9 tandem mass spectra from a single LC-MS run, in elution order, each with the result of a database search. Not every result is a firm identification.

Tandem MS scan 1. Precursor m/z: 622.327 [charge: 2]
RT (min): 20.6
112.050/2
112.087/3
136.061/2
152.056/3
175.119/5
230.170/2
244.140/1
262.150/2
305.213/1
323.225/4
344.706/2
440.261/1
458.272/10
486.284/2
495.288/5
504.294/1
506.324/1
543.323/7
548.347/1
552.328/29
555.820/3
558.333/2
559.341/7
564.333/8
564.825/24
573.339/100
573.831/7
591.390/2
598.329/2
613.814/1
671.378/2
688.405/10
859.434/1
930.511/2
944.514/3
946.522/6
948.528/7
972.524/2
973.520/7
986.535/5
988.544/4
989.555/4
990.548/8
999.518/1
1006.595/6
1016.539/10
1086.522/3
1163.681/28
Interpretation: [+304.2071]-SRAS[+79.9663]PVSR, 98%
Bond coverage: 4 of 7
Protein match: Serine/arginine repetitive matrix protein 2 (Srrm2, Q8BTI8)
Residues: 1866-1873
Observed mass: 1242.639 Da
Stretches of unproven order: S1-R2, A3-S4, P5-V6
Explained peaks:
112.050/2 "?"
112.087/3 "imm(R-NH3)"
136.061/2 "?"
152.056/3 "?"
175.119/5 "y1"
230.170/2 "?"
244.140/1 "y2-H2O"
262.150/2 "y2"
305.213/1 "cleaved tag"
323.225/4 "?"
344.706/2 "b4-H3PO4++"
440.261/1 "y4-H2O"
458.272/10 "y4"
486.284/2 "b7-H3PO4++"
495.288/5 "?"
504.294/1 "?"
506.324/1 "?"
543.323/7 "?"
548.347/1 "b2"
552.328/29 "?"
555.820/3 "?"
558.333/2 "?"
559.341/7 "?"
564.333/8 "?"
564.825/24 "?"
573.339/100 "prec-H3PO4++"
573.831/7 "?"
591.390/2 "a3"
598.329/2 "y6-H3PO4"
613.814/1 "prec-NH3++"
671.378/2 "?"
688.405/10 "b4-H3PO4"
859.434/1 "?"
930.511/2 "?"
944.514/3 "?"
946.522/6 "?"
948.528/7 "?"
972.524/2 "?"
973.520/7 "?"
986.535/5 "?"
988.544/4 "?"
989.555/4 "?"
990.548/8 "?"
999.518/1 "?"
1006.595/6 "?"
1016.539/10 "?"
1086.522/3 "?"
1163.681/28 "?"

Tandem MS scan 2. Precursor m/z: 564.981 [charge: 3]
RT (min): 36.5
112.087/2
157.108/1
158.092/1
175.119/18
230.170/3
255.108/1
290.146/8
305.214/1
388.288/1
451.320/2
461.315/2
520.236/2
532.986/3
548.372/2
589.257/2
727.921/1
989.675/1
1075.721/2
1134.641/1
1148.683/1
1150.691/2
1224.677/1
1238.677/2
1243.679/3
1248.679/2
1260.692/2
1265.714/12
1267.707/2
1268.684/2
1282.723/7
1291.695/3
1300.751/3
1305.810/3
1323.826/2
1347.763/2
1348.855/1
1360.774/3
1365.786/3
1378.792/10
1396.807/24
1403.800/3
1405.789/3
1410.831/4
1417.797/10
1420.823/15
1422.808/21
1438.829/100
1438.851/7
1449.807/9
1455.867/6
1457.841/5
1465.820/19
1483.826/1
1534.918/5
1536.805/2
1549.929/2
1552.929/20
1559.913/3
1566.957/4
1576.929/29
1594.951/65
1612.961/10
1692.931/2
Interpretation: [+304.2071]-RLK[+304.2071]S[+79.9663]TEDR, 90%
Bond coverage: 4 of 7
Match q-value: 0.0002
Protein match: Transcription intermediary factor 1-alpha (Trim24, Q64127)
Residues: 1040-1047
Observed mass: 1691.921 Da
Stretches of unproven order: L2-S4, T5-E6
Explained peaks:
112.087/2 "imm(R-NH3)"
157.108/1 "y1-H2O"
158.092/1 "y1-NH3"
175.119/18 "y1"
230.170/3 "?"
255.108/1 "?"
290.146/8 "y2"
305.214/1 "cleaved tag"
388.288/1 "?"
451.320/2 "?"
461.315/2 "b1"
520.236/2 "y4"
532.986/3 "?"
548.372/2 "?"
589.257/2 "y5-H3PO4"
727.921/1 "?"
989.675/1 "b3-NH3"
1075.721/2 "b4-H3PO4"
1134.641/1 "y7-H3PO4"
1148.683/1 "?"
1150.691/2 "?"
1224.677/1 "?"
1238.677/2 "?"
1243.679/3 "?"
1248.679/2 "?"
1260.692/2 "?"
1265.714/12 "?"
1267.707/2 "?"
1268.684/2 "?"
1282.723/7 "?"
1291.695/3 "?"
1300.751/3 "?"
1305.810/3 "b6-H3PO4"
1323.826/2 "?"
1347.763/2 "?"
1348.855/1 "?"
1360.774/3 "?"
1365.786/3 "?"
1378.792/10 "?"
1396.807/24 "?"
1403.800/3 "b6"
1405.789/3 "?"
1410.831/4 "?"
1417.797/10 "?"
1420.823/15 "?"
1422.808/21 "?"
1438.829/100 "?"
1438.851/7 "?"
1449.807/9 "?"
1455.867/6 "?"
1457.841/5 "?"
1465.820/19 "?"
1483.826/1 "?"
1534.918/5 "?"
1536.805/2 "?"
1549.929/2 "?"
1552.929/20 "?"
1559.913/3 "?"
1566.957/4 "?"
1576.929/29 "?"
1594.951/65 "?"
1612.961/10 "?"
1692.931/2 "prec"

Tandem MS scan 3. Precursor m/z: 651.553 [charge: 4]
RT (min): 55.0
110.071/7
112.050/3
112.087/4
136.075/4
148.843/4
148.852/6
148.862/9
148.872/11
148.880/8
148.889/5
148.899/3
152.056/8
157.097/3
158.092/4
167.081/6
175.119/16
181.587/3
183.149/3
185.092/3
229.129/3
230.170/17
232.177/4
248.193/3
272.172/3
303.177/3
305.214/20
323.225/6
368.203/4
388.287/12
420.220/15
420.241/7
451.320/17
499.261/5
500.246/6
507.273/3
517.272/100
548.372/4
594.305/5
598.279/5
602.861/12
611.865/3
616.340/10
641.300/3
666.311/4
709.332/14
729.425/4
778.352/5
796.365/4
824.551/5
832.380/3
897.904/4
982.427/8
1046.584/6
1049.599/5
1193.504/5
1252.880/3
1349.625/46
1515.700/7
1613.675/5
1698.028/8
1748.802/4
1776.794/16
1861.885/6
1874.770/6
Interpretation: [+304.2071]-DSSDSADGRAT[+79.9663]PSENLVPSSAR, 70% or [+304.2071]-DSSDSADGRATPS[+79.9663]ENLVPSSAR, 30%
The fragments leave the site open.
Protein match: Cleavage and polyadenylation specificity factor subunit 7 (Cpsf7, Q8BTV2)
Residues: 193-214
Observed mass: 2602.183 Da
Explained peaks, taking the likeliest candidate:
110.071/7 "?"
112.050/3 "?"
112.087/4 "imm(R-NH3)"
136.075/4 "?"
148.843/4 "?"
148.852/6 "?"
148.862/9 "?"
148.872/11 "?"
148.880/8 "?"
148.889/5 "?"
148.899/3 "?"
152.056/8 "?"
157.097/3 "PS-CO internal"
158.092/4 "y1-NH3"
167.081/6 "PS-H2O internal"
175.119/16 "y1"
181.587/3 "?"
183.149/3 "?"
185.092/3 "PS internal"
229.129/3 "y2-NH3"
230.170/17 "?"
232.177/4 "?"
248.193/3 "?"
272.172/3 "?"
303.177/3 "?"
305.214/20 "cleaved tag"
323.225/6 "?"
368.203/4 "?"
388.287/12 "?"
420.220/15 "y4"
420.241/7 "b1"
451.320/17 "?"
499.261/5 "y5-H2O"
500.246/6 "y5-NH3"
507.273/3 "b2"
517.272/100 "y5"
548.372/4 "?"
594.305/5 "b3"
598.279/5 "b9++"
602.861/12 "?"
611.865/3 "?"
616.340/10 "y6"
641.300/3 "?"
666.311/4 "?"
709.332/14 "b4"
729.425/4 "y7"
778.352/5 "b5-H2O"
796.365/4 "b5"
824.551/5 "?"
832.380/3 "?"
897.904/4 "?"
982.427/8 "b7"
1046.584/6 "?"
1049.599/5 "?"
1193.504/5 "?"
1252.880/3 "?"
1349.625/46 "b11-H3PO4"
1515.700/7 "?"
1613.675/5 "b13-H2O"
1698.028/8 "?"
1748.802/4 "?"
1776.794/16 "b15-H3PO4"
1861.885/6 "?"
1874.770/6 "b15"

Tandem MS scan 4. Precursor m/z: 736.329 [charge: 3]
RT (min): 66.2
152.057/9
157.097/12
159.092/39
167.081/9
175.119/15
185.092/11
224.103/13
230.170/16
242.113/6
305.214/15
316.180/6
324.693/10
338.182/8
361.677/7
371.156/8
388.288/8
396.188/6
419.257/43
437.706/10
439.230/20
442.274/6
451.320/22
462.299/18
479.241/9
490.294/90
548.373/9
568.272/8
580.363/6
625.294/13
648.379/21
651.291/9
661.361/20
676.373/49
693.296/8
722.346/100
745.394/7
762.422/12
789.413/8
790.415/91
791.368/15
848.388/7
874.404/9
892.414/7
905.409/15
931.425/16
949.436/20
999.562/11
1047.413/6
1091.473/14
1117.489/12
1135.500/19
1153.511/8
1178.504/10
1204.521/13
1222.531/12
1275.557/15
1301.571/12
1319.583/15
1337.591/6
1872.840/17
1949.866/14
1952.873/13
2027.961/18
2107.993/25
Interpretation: [+304.2071]-NAWNPSGEGTS[+79.9663]PGETYR, 99%
Bond coverage: 11 of 16
Protein match: HIRA-interacting protein 3 (Hirip3, Q8BLH7)
Residues: 554-570
Observed mass: 2205.965 Da
Stretches of unproven order: P5-E8, G9-S11
Explained peaks:
152.057/9 "?"
157.097/12 "PS-CO internal"
159.092/39 "imm(W)"
167.081/9 "PS-H2O internal"
175.119/15 "y1"
185.092/11 "PS internal"
224.103/13 "PSG-H2O internal"
230.170/16 "?"
242.113/6 "PSG internal"
305.214/15 "cleaved tag"
316.180/6 "?"
324.693/10 "?"
338.182/8 "y2"
361.677/7 "y6++"
371.156/8 "PSGE internal"
388.288/8 "?"
396.188/6 "y7-H3PO4++"
419.257/43 "b1"
437.706/10 "?"
439.230/20 "y3"
442.274/6 "?"
451.320/22 "?"
462.299/18 "a2"
479.241/9 "?"
490.294/90 "b2"
548.373/9 "?"
568.272/8 "y4"
580.363/6 "?"
625.294/13 "y5"
648.379/21 "a3"
651.291/9 "?"
661.361/20 "?"
676.373/49 "b3"
693.296/8 "?"
722.346/100 "y6"
745.394/7 "?"
762.422/12 "a4"
789.413/8 "?"
790.415/91 "b4"
791.368/15 "y7-H3PO4"
848.388/7 "?"
874.404/9 "?"
892.414/7 "y8-H3PO4"
905.409/15 "?"
931.425/16 "?"
949.436/20 "y9-H3PO4"
999.562/11 "?"
1047.413/6 "y9"
1091.473/14 "?"
1117.489/12 "?"
1135.500/19 "y11-H3PO4"
1153.511/8 "?"
1178.504/10 "?"
1204.521/13 "?"
1222.531/12 "y12-H3PO4"
1275.557/15 "?"
1301.571/12 "?"
1319.583/15 "y13-H3PO4"
1337.591/6 "?"
1872.840/17 "?"
1949.866/14 "?"
1952.873/13 "?"
2027.961/18 "?"
2107.993/25 "?"

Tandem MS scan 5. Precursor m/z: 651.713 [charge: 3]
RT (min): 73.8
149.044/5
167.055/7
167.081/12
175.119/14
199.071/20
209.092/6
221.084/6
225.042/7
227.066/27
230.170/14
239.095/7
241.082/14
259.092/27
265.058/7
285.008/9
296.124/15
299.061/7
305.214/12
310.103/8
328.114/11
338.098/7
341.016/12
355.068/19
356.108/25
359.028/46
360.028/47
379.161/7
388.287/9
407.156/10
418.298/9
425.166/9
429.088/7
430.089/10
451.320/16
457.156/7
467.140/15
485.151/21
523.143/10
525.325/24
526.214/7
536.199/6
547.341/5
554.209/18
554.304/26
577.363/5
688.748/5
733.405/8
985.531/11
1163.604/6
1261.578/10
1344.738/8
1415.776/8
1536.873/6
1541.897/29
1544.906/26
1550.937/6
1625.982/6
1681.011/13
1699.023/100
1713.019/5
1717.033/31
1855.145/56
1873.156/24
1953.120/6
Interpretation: [+304.2071]-LEGELK[+304.2071]GS[+79.9663]K[+304.2071], 90%
Bond coverage: 4 of 8
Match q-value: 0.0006
Protein match: AHNAK nucleoprotein (Ahnak, E9Q616)
Residues: 723-731
Observed mass: 1952.117 Da
Stretches of unproven order: G3-E4, L5-S8
Explained peaks:
149.044/5 "?"
167.055/7 "?"
167.081/12 "?"
175.119/14 "?"
199.071/20 "?"
209.092/6 "?"
221.084/6 "?"
225.042/7 "?"
227.066/27 "?"
230.170/14 "?"
239.095/7 "?"
241.082/14 "?"
259.092/27 "?"
265.058/7 "?"
285.008/9 "?"
296.124/15 "?"
299.061/7 "?"
305.214/12 "cleaved tag"
310.103/8 "?"
328.114/11 "?"
338.098/7 "?"
341.016/12 "?"
355.068/19 "?"
356.108/25 "?"
359.028/46 "?"
360.028/47 "?"
379.161/7 "?"
388.287/9 "?"
407.156/10 "?"
418.298/9 "b1"
425.166/9 "?"
429.088/7 "?"
430.089/10 "?"
451.320/16 "y1"
457.156/7 "?"
467.140/15 "?"
485.151/21 "?"
523.143/10 "?"
525.325/24 "?"
526.214/7 "?"
536.199/6 "?"
547.341/5 "b2"
554.209/18 "?"
554.304/26 "?"
577.363/5 "y3-H3PO4"
688.748/5 "?"
733.405/8 "b4"
985.531/11 "?"
1163.604/6 "?"
1261.578/10 "?"
1344.738/8 "?"
1415.776/8 "?"
1536.873/6 "?"
1541.897/29 "?"
1544.906/26 "?"
1550.937/6 "?"
1625.982/6 "?"
1681.011/13 "?"
1699.023/100 "?"
1713.019/5 "?"
1717.033/31 "?"
1855.145/56 "?"
1873.156/24 "?"
1953.120/6 "prec"

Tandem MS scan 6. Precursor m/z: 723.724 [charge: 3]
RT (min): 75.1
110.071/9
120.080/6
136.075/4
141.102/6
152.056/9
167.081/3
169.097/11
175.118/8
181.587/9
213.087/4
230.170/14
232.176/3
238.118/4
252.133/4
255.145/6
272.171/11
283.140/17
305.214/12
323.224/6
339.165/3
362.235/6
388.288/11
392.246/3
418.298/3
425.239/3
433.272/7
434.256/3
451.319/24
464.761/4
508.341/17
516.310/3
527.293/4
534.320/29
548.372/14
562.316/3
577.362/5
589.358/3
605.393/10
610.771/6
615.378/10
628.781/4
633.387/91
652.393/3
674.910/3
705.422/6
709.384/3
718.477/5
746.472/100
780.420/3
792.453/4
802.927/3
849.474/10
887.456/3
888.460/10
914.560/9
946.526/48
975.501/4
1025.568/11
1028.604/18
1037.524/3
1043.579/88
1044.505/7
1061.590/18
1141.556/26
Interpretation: [+304.2071]-GATVLPANPPGSAGS[+79.9663]GK[+304.2071], 55% or [+304.2071]-GATVLPANPPGS[+79.9663]AGSGK[+304.2071], 40%
The fragments leave the site open.
Protein match: Oxysterol-binding protein 1 (Osbp, Q3B7Z2)
Residues: 322-338
Observed mass: 2168.150 Da
Explained peaks, taking the likeliest candidate:
110.071/9 "?"
120.080/6 "?"
136.075/4 "?"
141.102/6 "PA-CO internal"
152.056/9 "?"
167.081/3 "?"
169.097/11 "PA internal"
175.118/8 "?"
181.587/9 "?"
213.087/4 "?"
230.170/14 "?"
232.176/3 "?"
238.118/4 "?"
252.133/4 "PPG internal"
255.145/6 "?"
272.171/11 "?"
283.140/17 "PAN internal"
305.214/12 "cleaved tag"
323.224/6 "?"
339.165/3 "PPGS internal"
362.235/6 "b1"
388.288/11 "?"
392.246/3 "?"
418.298/3 "?"
425.239/3 "y7-H3PO4++"
433.272/7 "b2"
434.256/3 "?"
451.319/24 "y1"
464.761/4 "?"
508.341/17 "y2"
516.310/3 "b3-H2O"
527.293/4 "?"
534.320/29 "b3"
548.372/14 "?"
562.316/3 "?"
577.362/5 "y3-H3PO4"
589.358/3 "?"
605.393/10 "a4"
610.771/6 "?"
615.378/10 "b4-H2O"
628.781/4 "?"
633.387/91 "b4"
652.393/3 "?"
674.910/3 "?"
705.422/6 "y5-H3PO4"
709.384/3 "?"
718.477/5 "a5"
746.472/100 "b5"
780.420/3 "?"
792.453/4 "y6-H3PO4"
802.927/3 "?"
849.474/10 "y7-H3PO4"
887.456/3 "?"
888.460/10 "?"
914.560/9 "b7"
946.526/48 "y8-H3PO4"
975.501/4 "?"
1025.568/11 "?"
1028.604/18 "b8"
1037.524/3 "?"
1043.579/88 "y9-H3PO4"
1044.505/7 "y8"
1061.590/18 "?"
1141.556/26 "y9"

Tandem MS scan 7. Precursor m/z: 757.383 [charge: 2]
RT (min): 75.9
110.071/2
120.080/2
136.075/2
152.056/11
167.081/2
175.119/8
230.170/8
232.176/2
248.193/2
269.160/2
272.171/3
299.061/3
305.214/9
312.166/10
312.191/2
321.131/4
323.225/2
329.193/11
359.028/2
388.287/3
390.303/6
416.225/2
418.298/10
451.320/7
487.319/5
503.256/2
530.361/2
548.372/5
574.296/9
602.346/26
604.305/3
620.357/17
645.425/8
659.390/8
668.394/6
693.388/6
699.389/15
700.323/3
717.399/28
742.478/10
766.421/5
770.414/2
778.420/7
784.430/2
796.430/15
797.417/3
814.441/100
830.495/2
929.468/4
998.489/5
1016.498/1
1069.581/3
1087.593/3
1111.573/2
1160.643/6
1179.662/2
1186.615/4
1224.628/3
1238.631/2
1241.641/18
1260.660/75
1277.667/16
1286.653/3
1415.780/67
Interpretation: [+304.2071]-IS[+79.9663]DPLTSSPGR, 99%
Bond coverage: 8 of 10
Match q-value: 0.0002
Protein match: DNA replication licensing factor MCM2 (Mcm2, P97310)
Residues: 20-30
Observed mass: 1512.751 Da
Stretches of unproven order: P4-L5, P9-G10
Explained peaks:
110.071/2 "?"
120.080/2 "?"
136.075/2 "?"
152.056/11 "?"
167.081/2 "?"
175.119/8 "y1"
230.170/8 "?"
232.176/2 "?"
248.193/2 "?"
269.160/2 "?"
272.171/3 "?"
299.061/3 "?"
305.214/9 "cleaved tag"
312.166/10 "y3-NH3"
312.191/2 "PLT internal"
321.131/4 "?"
323.225/2 "?"
329.193/11 "y3"
359.028/2 "?"
388.287/3 "?"
390.303/6 "a1"
416.225/2 "y4"
418.298/10 "b1"
451.320/7 "?"
487.319/5 "b2-H3PO4"
503.256/2 "y5"
530.361/2 "?"
548.372/5 "?"
574.296/9 "?"
602.346/26 "b3-H3PO4"
604.305/3 "y6"
620.357/17 "?"
645.425/8 "?"
659.390/8 "?"
668.394/6 "?"
693.388/6 "?"
699.389/15 "?"
700.323/3 "b3"
717.399/28 "?"
742.478/10 "?"
766.421/5 "?"
770.414/2 "?"
778.420/7 "?"
784.430/2 "?"
796.430/15 "y8-H2O"
797.417/3 "y8-NH3"
814.441/100 "y8"
830.495/2 "?"
929.468/4 "y9"
998.489/5 "y10-H3PO4"
1016.498/1 "?"
1069.581/3 "?"
1087.593/3 "b8-H3PO4"
1111.573/2 "?"
1160.643/6 "?"
1179.662/2 "?"
1186.615/4 "?"
1224.628/3 "?"
1238.631/2 "?"
1241.641/18 "?"
1260.660/75 "?"
1277.667/16 "?"
1286.653/3 "?"
1415.780/67 "?"

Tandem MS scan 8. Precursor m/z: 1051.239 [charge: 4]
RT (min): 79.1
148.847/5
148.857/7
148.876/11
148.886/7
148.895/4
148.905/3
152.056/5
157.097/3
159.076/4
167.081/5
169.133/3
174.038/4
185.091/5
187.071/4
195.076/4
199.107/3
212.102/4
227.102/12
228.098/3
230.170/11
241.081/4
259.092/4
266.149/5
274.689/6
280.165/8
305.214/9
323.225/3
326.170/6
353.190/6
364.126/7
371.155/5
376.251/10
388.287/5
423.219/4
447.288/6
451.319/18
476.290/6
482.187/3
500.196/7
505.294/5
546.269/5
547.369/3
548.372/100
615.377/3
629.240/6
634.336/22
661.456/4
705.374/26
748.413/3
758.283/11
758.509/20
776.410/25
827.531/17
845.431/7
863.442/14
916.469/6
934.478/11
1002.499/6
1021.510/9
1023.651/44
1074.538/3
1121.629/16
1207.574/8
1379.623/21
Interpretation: [+304.2071]-AEEAASASADGDPSGEEEEPEVTSSDTGAPVS[+79.9663]PLPK[+304.2071], 90%
Bond coverage: 15 of 35
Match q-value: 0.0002
Protein match: Dystrophia myotonica WD repeat-containing protein (Dmwd, Q08274)
Residues: 380-415
Observed mass: 4200.927 Da
Stretches of unproven order: A9-D10, G11-D12, P13-A29, P30-S32
Explained peaks:
148.847/5 "?"
148.857/7 "?"
148.876/11 "?"
148.886/7 "?"
148.895/4 "?"
148.905/3 "?"
152.056/5 "?"
157.097/3 "PS-CO internal"
159.076/4 "AS internal"
167.081/5 "PS-H2O internal"
169.133/3 "?"
174.038/4 "?"
185.091/5 "PS internal"
187.071/4 "AD internal"
195.076/4 "?"
199.107/3 "EP-CO internal"
212.102/4 "?"
227.102/12 "EP internal"
228.098/3 "?"
230.170/11 "?"
241.081/4 "EE-H2O internal"
259.092/4 "EE internal"
266.149/5 "?"
274.689/6 "y2++"
280.165/8 "?"
305.214/9 "cleaved tag"
323.225/3 "?"
326.170/6 "PEV internal"
353.190/6 "?"
364.126/7 "PVS[+79.9663] internal"
371.155/5 "PSGE internal"
376.251/10 "b1"
388.287/5 "?"
423.219/4 "?"
447.288/6 "?"
451.319/18 "y1"
476.290/6 "?"
482.187/3 "?"
500.196/7 "PSGEE internal"
505.294/5 "b2"
546.269/5 "?"
547.369/3 "?"
548.372/100 "y2"
615.377/3 "?"
629.240/6 "PSGEEE internal"
634.336/22 "b3"
661.456/4 "y3"
705.374/26 "b4"
748.413/3 "a5"
758.283/11 "?"
758.509/20 "y4"
776.410/25 "b5"
827.531/17 "y5-H3PO4"
845.431/7 "b6-H2O"
863.442/14 "b6"
916.469/6 "b7-H2O"
934.478/11 "b7"
1002.499/6 "?"
1021.510/9 "b8"
1023.651/44 "y7-H3PO4"
1074.538/3 "b9-H2O"
1121.629/16 "y7"
1207.574/8 "b10"
1379.623/21 "b12"

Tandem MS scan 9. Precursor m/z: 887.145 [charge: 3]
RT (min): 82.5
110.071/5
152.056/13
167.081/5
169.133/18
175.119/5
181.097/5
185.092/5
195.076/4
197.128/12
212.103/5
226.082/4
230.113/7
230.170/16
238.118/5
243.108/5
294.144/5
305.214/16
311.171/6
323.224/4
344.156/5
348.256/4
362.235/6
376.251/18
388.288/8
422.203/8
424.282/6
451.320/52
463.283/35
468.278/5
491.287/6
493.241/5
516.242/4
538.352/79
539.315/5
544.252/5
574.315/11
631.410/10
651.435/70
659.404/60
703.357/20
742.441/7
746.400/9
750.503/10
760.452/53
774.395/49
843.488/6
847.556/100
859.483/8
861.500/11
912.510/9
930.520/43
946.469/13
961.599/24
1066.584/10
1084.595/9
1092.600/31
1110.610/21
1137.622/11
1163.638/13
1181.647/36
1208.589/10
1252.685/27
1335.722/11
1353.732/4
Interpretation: [+304.2071]-ASPVTTS[+79.9663]PTAATTQNPVLSK[+304.2071], 98%
Bond coverage: 11 of 19
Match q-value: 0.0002
Protein match: Ligand-dependent corepressor (Lcor, Q6ZPI3)
Residues: 36-55
Observed mass: 2658.413 Da
Stretches of unproven order: P3-V4, S7-Q14
Explained peaks:
110.071/5 "?"
152.056/13 "?"
167.081/5 "SP-H2O internal"
169.133/18 "PV-CO internal"
175.119/5 "?"
181.097/5 "?"
185.092/5 "SP internal"
195.076/4 "?"
197.128/12 "PV internal"
212.103/5 "NP internal"
226.082/4 "?"
230.113/7 "TQ internal"
230.170/16 "?"
238.118/5 "?"
243.108/5 "QN internal"
294.144/5 "?"
305.214/16 "cleaved tag"
311.171/6 "NPV internal"
323.224/4 "?"
344.156/5 "TQN internal"
348.256/4 "a1"
362.235/6 "?"
376.251/18 "b1"
388.288/8 "?"
422.203/8 "?"
424.282/6 "y5++"
451.320/52 "y1"
463.283/35 "b2"
468.278/5 "?"
491.287/6 "?"
493.241/5 "?"
516.242/4 "?"
538.352/79 "y2"
539.315/5 "?"
544.252/5 "?"
574.315/11 "?"
631.410/10 "a4"
651.435/70 "y3"
659.404/60 "b4"
703.357/20 "?"
742.441/7 "b5-H2O"
746.400/9 "?"
750.503/10 "y4"
760.452/53 "b5"
774.395/49 "?"
843.488/6 "b6-H2O"
847.556/100 "y5"
859.483/8 "?"
861.500/11 "b6"
912.510/9 "?"
930.520/43 "b7-H3PO4"
946.469/13 "?"
961.599/24 "y6"
1066.584/10 "?"
1084.595/9 "?"
1092.600/31 "?"
1110.610/21 "?"
1137.622/11 "?"
1163.638/13 "?"
1181.647/36 "?"
1208.589/10 "b9-H2O"
1252.685/27 "?"
1335.722/11 "?"
1353.732/4 "?"

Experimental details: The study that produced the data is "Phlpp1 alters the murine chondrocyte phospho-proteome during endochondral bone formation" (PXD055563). The biological source of the sample is Mus musculus. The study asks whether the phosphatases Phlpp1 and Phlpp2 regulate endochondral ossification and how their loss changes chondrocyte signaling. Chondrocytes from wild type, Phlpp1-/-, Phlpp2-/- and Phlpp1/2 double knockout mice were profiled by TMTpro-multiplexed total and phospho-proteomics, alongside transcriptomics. Sample conditions: material: chondrocytes; extract: phosphopeptide enriched (Fe-NTA); fraction: 03. Digestion: trypsin. MS/MS acquired on Orbitrap Fusion Lumos.